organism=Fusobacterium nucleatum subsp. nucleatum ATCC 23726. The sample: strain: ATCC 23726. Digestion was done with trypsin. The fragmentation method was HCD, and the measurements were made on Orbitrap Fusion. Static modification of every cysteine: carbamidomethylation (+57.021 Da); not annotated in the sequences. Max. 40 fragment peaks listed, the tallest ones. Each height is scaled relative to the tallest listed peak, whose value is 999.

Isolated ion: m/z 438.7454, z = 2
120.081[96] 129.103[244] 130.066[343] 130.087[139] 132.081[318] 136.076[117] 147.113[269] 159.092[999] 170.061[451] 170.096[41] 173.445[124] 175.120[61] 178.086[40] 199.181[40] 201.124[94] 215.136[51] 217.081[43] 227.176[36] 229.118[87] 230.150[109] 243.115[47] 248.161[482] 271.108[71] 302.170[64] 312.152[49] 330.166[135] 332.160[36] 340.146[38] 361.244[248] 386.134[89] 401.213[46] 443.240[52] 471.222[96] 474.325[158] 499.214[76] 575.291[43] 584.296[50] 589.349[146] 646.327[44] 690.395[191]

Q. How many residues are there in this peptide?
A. 7 amino acid residues.

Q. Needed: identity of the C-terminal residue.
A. The residue is lysine (K).

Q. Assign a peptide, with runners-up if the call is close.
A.
1. WTN[Deamidated]ILTK (near certain, 99%)

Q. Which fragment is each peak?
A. 129.103 [y1-H2O], 130.087 [y1-NH3], 147.113 [y1], 159.092 [imm W], 199.181 [internal IL-CO], 201.124 [internal N[Deamidated]I-CO], 215.136 [internal LT], 217.081 [internal TN[Deamidated]], 227.176 [internal IL], 229.118 [internal N[Deamidated]I], 230.150 [y2-H2O], 248.161 [y2], 312.152 [internal TN[Deamidated]I-H2O], 330.166 [internal TN[Deamidated]I], 361.244 [y3], 386.134 [b3-NH3], 474.325 [y4], 499.214 [b4-NH3], 589.349 [y5], 690.395 [y6]

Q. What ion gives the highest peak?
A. m/z 159.092: imm W, the immonium ion of tryptophan.